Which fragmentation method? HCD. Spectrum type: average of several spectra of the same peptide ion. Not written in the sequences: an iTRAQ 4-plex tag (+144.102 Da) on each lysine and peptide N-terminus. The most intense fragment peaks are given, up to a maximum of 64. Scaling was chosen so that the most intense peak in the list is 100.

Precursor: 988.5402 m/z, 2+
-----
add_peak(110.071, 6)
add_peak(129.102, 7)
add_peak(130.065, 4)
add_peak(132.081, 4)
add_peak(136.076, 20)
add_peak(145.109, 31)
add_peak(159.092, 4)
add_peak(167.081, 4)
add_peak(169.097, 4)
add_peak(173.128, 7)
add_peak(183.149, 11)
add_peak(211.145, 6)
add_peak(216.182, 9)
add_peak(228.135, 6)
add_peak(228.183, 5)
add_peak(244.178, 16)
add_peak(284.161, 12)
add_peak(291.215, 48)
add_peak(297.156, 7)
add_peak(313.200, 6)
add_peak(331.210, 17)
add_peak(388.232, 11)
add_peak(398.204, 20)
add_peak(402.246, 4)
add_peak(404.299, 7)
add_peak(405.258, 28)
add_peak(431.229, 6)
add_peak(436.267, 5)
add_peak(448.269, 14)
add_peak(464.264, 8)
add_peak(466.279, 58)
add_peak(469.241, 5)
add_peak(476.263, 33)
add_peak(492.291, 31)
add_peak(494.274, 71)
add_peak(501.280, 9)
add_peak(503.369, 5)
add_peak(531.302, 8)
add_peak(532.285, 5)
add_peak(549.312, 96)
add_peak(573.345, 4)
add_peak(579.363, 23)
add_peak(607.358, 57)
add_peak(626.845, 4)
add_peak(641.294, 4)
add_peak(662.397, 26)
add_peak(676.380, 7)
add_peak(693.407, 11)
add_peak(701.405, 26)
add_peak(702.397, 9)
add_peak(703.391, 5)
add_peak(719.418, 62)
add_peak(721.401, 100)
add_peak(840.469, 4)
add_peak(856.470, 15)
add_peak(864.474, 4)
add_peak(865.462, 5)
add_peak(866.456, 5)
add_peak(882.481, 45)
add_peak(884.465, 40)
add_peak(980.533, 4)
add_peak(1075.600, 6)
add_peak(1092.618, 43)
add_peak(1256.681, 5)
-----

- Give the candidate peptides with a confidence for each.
  VSYLNYPIYGIGSNK, 99%

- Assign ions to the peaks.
  imm. Y (136.076) | whole tag (145.109) | int. PI-CO (183.149) | int. PI (211.145) | a1 (216.182) | int. LN (228.135) | b1 (244.178) | y1 (291.215) | b2-H2O (313.200) | b2 (331.210) | y2-NH3 (388.232) | y2 (405.258) | int. PIYG (431.229) | a3 (466.279) | b3-H2O (476.263) | y3 (492.291) | b3 (494.274) | y4-H2O (531.302) | y4-NH3 (532.285) | y4 (549.312) | a4 (579.363) | b4 (607.358) | y5 (662.397) | a5 (693.407) | y6-H2O (701.405) | y6-NH3 (702.397) | b5-H2O (703.391) | y6 (719.418) | b5 (721.401) | a6 (856.470) | y7-H2O (864.474) | y7-NH3 (865.462) | b6-H2O (866.456) | y7 (882.481) | b6 (884.465) | y9-NH3 (1075.600) | y9 (1092.618)

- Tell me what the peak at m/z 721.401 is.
  m/z 721.401 corresponds to b5, i.e. the first 5 residues (VSYLN), charge 1+.

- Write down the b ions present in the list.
  b1, b2, b3, b4, b5 and b6.